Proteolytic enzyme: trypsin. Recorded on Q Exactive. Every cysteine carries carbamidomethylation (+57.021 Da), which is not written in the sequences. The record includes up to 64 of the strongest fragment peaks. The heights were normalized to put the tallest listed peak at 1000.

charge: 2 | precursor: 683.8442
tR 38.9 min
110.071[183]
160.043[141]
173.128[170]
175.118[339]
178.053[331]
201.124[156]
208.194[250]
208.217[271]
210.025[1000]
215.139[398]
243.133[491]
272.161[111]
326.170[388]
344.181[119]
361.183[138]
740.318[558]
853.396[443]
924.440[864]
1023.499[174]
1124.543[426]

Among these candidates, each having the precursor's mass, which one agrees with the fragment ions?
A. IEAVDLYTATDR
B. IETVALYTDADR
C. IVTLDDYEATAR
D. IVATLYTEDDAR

Choose B, IETVALYTDADR.

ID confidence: 99%
Fragment matches:
173.128	internal TV-CO
175.118	y1
201.124	internal TV
215.139	a2
243.133	b2
272.161	internal TVA
326.170	b3-H2O
344.181	b3
361.183	y3
740.318	y6
853.396	y7
924.440	y8
1023.499	y9